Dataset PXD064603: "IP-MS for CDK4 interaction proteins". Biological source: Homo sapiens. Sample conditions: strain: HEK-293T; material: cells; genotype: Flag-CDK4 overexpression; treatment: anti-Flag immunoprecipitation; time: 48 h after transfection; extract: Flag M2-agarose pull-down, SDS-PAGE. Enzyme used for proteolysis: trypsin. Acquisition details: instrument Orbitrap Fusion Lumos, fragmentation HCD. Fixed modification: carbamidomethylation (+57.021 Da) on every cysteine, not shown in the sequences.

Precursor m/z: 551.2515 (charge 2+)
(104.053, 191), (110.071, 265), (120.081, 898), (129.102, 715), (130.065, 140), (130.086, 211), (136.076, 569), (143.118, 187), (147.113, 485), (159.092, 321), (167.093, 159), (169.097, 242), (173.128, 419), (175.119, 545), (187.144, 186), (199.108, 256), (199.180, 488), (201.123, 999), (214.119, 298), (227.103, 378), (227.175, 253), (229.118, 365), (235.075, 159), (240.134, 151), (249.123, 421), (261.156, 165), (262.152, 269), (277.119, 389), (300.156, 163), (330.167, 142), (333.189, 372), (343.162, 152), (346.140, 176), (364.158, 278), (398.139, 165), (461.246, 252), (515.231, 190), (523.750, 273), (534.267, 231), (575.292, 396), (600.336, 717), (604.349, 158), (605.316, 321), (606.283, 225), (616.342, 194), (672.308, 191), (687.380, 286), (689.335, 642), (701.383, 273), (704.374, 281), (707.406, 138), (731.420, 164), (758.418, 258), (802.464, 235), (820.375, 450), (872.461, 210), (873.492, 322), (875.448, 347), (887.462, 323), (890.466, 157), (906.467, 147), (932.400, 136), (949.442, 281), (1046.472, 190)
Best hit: M[Oxidation]SYVAAVCGK (confidence 0.60) or something unlisted (confidence 0.40)
Fragment ions:
104.053	Imm-M
129.102	y1-H2O
130.086	y1-NH3
136.076	Imm-Y
147.113	y1
235.075	b2
364.158	y3
398.139	b3
534.267	y5
605.316	y6
704.374	y7